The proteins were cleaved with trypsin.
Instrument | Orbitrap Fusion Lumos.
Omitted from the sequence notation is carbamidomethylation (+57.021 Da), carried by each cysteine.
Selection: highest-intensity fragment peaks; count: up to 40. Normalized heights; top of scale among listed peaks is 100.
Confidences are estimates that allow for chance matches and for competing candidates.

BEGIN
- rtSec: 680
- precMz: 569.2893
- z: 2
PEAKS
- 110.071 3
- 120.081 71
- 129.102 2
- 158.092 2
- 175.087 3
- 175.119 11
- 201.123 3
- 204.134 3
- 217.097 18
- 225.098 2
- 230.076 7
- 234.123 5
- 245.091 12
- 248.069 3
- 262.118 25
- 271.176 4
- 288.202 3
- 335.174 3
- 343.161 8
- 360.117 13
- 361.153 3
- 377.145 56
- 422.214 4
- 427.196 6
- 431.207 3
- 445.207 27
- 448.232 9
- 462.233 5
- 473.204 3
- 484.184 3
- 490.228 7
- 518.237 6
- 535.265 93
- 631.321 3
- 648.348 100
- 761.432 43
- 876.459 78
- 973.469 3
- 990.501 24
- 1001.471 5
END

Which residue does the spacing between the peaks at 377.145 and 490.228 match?
Observed difference: 113.083. Matching residue: leucine or isoleucine (L/I). Residue mass: 113.084.

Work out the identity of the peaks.
120.081 [imm. F]; 158.092 [y1-NH3]; 175.119 [y1]; 201.123 [internal IS]; 230.076 [internal ND]; 234.123 [a2]; 245.091 [b2-NH3]; 248.069 [internal SC]; 262.118 [b2]; 271.176 [y2-NH3]; 288.202 [y2]; 343.161 [internal NDL]; 360.117 [b3-NH3]; 361.153 [internal ISC]; 377.145 [b3]; 431.207 [y3-NH3]; 448.232 [y3]; 462.233 [a4]; 473.204 [b4-NH3]; 490.228 [b4]; 518.237 [y4-NH3]; 535.265 [y4]; 631.321 [y5-NH3]; 648.348 [y5]; 761.432 [y6]; 876.459 [y7]; 973.469 [y8-NH3]; 990.501 [y8]

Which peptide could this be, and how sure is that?
FNDLISCIR
Confidence: 0.99

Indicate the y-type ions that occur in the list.
y1, y2, y3, y4, y5, y6, y7 and y8.